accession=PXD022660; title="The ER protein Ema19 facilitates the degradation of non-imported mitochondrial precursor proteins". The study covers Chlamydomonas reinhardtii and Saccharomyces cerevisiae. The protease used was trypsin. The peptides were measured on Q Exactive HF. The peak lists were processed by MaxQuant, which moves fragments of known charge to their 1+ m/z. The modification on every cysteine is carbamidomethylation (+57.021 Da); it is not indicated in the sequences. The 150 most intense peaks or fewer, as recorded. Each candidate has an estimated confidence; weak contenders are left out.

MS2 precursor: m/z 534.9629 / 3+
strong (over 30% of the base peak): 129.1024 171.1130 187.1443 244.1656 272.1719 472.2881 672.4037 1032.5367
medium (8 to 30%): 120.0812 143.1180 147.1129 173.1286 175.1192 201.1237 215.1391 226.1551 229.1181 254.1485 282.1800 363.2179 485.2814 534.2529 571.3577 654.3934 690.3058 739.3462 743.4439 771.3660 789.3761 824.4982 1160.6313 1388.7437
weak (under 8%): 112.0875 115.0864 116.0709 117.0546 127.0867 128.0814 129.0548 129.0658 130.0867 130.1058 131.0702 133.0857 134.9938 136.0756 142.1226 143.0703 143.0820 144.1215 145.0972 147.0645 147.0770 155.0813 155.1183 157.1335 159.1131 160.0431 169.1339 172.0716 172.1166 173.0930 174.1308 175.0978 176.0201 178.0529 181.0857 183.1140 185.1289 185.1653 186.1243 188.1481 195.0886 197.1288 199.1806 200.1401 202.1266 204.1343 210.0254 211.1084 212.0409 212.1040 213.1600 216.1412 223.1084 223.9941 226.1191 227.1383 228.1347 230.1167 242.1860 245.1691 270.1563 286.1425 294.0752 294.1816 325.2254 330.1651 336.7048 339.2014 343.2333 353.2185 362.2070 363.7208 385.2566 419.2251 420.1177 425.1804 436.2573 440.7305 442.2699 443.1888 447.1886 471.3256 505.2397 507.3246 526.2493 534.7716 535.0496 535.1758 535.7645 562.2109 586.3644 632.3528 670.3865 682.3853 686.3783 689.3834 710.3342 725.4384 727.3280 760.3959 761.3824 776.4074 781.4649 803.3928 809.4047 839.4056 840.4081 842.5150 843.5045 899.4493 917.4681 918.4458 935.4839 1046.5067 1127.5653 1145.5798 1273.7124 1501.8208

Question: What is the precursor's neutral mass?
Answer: M = (m/z − 1.00728) × 3 = 1601.867 Da.

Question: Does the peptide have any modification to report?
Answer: Negative.

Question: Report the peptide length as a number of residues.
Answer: Length: 14 residues.

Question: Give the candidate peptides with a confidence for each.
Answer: TLDIKPGYEDKVPK
Probability: 99%
Lower-ranked matches: nothing close

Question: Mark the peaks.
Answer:
147.1129	y1
244.1656	y2
343.2333	y3
471.3256	y4
935.4839	y8
1032.5367	y9
1160.6313	y10
1273.7124	y11
1388.7437	y12
1501.8208	y13
215.1391	b2
330.1651	b3
363.2179	b7++
129.1024	y1-H2O
130.0867	y1-NH3
226.1551	y2-H2O
227.1383	y2-NH3
325.2254	y3-H2O
917.4681	y8-H2O
197.1288	b2-H2O
187.1443	a2
447.1886	int. PGYE
562.2109	int. PGYED
690.3058	int. PGYEDK
136.0756	immonium Y
130.1058	y1-H2O M+1
188.1481	a2 M+1
216.1412	b2 M+1
245.1691	y2 M+1
363.7208	b7++ M+1

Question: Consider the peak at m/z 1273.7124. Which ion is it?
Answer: The identity of the m/z 1273.7124 peak is y11: the last 11 residues (IKPGYEDKVPK), charge 1+.

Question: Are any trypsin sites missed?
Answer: It contains 1, located after K11.

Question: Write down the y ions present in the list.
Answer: y1, y2, y3, y4, y8, y9, y10, y11, y12 and y13.

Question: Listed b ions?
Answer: b2, b3 and b7.